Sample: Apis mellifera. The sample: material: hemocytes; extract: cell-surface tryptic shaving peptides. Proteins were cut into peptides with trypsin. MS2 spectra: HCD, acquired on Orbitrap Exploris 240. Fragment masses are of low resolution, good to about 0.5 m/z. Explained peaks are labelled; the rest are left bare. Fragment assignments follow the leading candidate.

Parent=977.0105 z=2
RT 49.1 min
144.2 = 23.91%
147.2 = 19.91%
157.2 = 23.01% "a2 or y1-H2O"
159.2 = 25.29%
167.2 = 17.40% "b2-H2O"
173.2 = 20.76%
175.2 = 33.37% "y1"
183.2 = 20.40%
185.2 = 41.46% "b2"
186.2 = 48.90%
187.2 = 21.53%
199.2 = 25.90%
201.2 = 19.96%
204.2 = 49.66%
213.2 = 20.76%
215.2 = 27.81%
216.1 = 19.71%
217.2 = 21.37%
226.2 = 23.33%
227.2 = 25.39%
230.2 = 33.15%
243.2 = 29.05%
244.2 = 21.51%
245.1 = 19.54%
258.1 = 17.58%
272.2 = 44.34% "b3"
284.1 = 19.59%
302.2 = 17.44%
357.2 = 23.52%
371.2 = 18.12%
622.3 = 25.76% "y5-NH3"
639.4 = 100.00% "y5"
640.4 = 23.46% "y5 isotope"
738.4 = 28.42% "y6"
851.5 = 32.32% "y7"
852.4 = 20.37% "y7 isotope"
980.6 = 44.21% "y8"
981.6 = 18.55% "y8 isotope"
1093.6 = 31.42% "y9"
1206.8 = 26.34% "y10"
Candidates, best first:
- ALSMTNELLELVPTHER, 0.99
Modifications: none
Chemical formula: C84H141N23O28S
Calculated monoisotopic mass: 1952.0037 Da
Mass error: +1.4 ppm
Intensity explained: 45%
Bonds covered: 9 of 16
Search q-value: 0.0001
Source protein: procollagen-proline 4-dioxygenase (LOC408862, A0A7M7M0K9)
Observed mass: 1952.006 Da
Residues the ladder does not order: A1-L2, M4-E7, P13-E16